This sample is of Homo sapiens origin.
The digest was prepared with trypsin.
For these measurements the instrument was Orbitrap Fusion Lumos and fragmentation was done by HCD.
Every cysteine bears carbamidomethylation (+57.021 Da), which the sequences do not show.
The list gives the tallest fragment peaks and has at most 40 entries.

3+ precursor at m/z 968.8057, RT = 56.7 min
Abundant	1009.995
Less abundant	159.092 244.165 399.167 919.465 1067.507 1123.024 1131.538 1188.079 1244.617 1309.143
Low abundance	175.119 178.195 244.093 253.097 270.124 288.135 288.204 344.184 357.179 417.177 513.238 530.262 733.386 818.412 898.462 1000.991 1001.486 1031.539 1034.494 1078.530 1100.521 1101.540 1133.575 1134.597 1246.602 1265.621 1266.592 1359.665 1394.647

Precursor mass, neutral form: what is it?
By the relation M = (m/z − 1.00728) × 3, M is 2903.395 Da.

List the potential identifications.
WTELLQDPSTATREEIDWTTNELR
Certainty: very strong, 99%

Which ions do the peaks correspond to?
y1 at 175.119, y2 at 288.204, y6 at 733.386, y7 at 919.465, y8 at 1034.494, y17++ at 1009.995, y18++ at 1067.507, y19++ at 1131.538, y20++ at 1188.079, y21++ at 1244.617, y22++ at 1309.143, y23++ at 1359.665, b2 at 288.135, b3 at 417.177, b4 at 530.262, y17-H2O++ at 1000.991, y17-NH3++ at 1001.486, y19-NH3++ at 1123.024, b2-H2O at 270.124, b3-H2O at 399.167, internal-QD at 244.093, internal-TEL at 344.184, internal-LQD at 357.179, imm W at 159.092